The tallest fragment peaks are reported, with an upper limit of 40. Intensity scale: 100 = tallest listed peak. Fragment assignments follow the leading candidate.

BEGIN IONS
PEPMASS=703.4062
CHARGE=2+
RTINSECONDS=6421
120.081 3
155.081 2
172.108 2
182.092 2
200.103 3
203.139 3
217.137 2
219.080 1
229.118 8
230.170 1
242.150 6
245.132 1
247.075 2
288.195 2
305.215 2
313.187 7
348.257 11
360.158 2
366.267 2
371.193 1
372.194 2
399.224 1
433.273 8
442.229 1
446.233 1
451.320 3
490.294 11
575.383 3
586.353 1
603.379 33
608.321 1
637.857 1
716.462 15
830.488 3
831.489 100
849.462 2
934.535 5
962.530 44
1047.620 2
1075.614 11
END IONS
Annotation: 203.139 -> y2 +AL, 433.273 -> b1 +[+304.2071]-Q, 490.294 -> b2 +G, 603.379 -> b3 +L, 716.462 -> b4 +L, 831.489 -> b5 +D, 962.530 -> b6 +M, 1075.614 -> b7 +L, 313.187 -> y3-H2O, 586.353 -> b3-NH3, 575.383 -> a3, 934.535 -> a6, 1047.620 -> a7, 172.108 -> internal-QA-CO, 200.103 -> internal-QA, 217.137 -> internal-ML-CO, 219.080 -> internal-DM-CO, 229.118 -> internal-LD, 242.150 -> internal-LQ, 245.132 -> internal-ML, 247.075 -> internal-DM, 360.158 -> internal-LDM, 399.224 -> internal-GLLD, 305.215 -> cleaved tag
Ranking:
* [+304.2071]-QGLLDMLQAL | 99%
Mods: a TMTpro tag on the N-terminus
Elemental formula: C56[13C]7H109N13[15N]2O18S
Monoisotopic mass: 1404.7971 Da
Precursor mass error: +0.5 ppm
Share of listed intensity explained: 88%
Cleavages seen: 8 of 9
From protein: Transportin 3 (Tnpo3, D4AAM0)
Protein positions: 719-728
Neutral mass: 1404.798 Da
Stretches of unproven order: A9-L10

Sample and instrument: Sample source (organism): Rattus norvegicus. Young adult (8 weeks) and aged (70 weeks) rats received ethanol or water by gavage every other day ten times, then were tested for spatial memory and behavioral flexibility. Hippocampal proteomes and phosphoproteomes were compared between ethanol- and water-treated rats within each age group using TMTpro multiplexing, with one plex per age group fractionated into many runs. Sample details: material: hippocampus; time: aged (70 weeks old at start); tmt mix: ethanol gavage and water gavage rats; fraction: 14. Proteolysis was carried out with trypsin. MS instrument: Q Exactive HF.